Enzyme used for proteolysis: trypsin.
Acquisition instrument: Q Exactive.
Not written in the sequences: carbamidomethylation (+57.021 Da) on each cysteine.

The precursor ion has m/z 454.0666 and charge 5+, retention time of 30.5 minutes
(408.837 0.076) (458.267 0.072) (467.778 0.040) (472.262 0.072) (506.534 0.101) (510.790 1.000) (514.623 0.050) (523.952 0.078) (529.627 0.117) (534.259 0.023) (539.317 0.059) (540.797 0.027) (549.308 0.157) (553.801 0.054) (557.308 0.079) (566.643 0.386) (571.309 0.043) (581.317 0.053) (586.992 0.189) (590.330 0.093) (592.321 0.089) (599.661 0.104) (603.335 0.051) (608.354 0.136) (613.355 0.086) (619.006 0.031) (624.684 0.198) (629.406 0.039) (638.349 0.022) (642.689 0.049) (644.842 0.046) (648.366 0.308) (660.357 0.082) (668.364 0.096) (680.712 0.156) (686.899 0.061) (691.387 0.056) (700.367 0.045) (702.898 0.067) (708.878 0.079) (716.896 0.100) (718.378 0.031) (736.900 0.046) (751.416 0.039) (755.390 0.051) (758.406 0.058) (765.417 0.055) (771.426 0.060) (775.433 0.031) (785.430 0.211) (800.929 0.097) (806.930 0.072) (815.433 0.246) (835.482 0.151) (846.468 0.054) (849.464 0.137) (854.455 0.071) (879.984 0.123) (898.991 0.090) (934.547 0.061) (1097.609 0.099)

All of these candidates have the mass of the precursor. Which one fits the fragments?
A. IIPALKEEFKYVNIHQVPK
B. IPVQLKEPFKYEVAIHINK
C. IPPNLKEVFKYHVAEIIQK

The answer is A. For the b and y ions, the match counts are 15 for A, 1 for B and 0 for C.

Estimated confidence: 99%
Fragment matches: y5 608.354, y7 835.482, y8 934.547, y8^2+ 467.778, y9 1097.609, y9^2+ 549.308, y10^2+ 613.355, y11^2+ 686.899, y11^3+ 458.267, y12^2+ 751.416, y14^2+ 879.984, y14^3+ 586.992, y15^3+ 624.684, y16^3+ 648.366, y17^3+ 680.712, y9-NH3^2+ 540.797, y13-H2O^2+ 806.930, internal KEEF 534.259, internal PALKE 539.317, internal PALKEE 668.364